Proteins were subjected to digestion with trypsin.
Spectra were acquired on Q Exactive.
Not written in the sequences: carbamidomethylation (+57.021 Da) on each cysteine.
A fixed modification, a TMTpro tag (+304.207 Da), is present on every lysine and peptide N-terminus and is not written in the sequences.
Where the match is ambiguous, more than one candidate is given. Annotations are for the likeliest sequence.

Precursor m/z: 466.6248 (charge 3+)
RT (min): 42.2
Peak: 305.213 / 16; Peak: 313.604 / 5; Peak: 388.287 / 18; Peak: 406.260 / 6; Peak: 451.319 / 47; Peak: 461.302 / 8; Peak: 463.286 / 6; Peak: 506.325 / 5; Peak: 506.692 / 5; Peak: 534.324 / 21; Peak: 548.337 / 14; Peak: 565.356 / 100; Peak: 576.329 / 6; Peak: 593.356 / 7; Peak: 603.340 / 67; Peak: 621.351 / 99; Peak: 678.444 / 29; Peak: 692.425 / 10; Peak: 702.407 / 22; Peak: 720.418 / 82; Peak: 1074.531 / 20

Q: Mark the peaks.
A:
mz,ion
305.213,whole tag
406.260,b1
451.319,y1
463.286,b2
506.325,a3
534.324,b3
548.337,y2-17
565.356,y2
593.356,a4
603.340,b4-18
621.351,b4
678.444,y3
692.425,a5
702.407,b5-18
720.418,b5

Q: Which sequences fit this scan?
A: TGASVLNK - almost certain

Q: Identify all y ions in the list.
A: y1, y2 and y3.

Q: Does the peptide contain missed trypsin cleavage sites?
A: None were missed.